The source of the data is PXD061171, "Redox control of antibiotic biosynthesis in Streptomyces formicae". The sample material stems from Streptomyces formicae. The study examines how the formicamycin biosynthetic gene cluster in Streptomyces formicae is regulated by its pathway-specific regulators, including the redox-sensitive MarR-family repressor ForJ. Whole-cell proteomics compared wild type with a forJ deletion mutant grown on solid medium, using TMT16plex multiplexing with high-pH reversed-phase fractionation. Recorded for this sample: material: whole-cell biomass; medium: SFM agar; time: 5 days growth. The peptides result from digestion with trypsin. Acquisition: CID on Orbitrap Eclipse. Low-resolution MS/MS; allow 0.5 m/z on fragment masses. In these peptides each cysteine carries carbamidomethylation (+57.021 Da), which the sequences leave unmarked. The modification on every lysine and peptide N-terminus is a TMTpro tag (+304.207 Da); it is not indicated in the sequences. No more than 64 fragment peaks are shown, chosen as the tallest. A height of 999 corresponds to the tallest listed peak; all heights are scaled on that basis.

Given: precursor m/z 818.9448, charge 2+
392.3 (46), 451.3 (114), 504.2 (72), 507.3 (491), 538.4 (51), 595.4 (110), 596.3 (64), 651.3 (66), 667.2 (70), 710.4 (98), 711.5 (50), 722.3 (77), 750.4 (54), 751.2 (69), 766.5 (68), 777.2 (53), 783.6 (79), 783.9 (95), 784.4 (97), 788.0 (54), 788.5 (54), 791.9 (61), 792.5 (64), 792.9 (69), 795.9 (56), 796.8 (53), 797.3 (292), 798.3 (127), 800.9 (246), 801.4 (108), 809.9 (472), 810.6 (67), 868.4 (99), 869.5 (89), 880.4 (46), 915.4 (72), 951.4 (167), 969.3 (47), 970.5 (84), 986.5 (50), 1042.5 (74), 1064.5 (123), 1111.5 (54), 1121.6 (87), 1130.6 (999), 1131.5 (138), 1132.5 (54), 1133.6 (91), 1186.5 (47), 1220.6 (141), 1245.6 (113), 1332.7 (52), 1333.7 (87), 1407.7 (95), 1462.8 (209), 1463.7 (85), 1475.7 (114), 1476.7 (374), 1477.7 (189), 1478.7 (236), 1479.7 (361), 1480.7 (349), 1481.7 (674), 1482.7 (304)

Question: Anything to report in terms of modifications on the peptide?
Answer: None to report.

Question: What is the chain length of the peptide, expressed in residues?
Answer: The peptide is 14 residues long.

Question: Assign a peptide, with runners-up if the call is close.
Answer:
#1 SDGSATGALGVIER (prob. 0.99)

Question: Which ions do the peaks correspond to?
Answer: b1 (392.3), b2 (507.3), b4 (651.3), b5 (722.3), y8-17 (797.3), y8-17 iso1 (798.3), precursor-18(2+) (809.9), b7 (880.4), y9 (915.4), b8 (951.4), y10 (986.5), b9 (1064.5), b10 (1121.6), y12 (1130.6), y12 iso1 (1131.5), b11 (1220.6), y13 (1245.6), b12 (1333.7), b13 (1462.8), b13 iso1 (1463.7)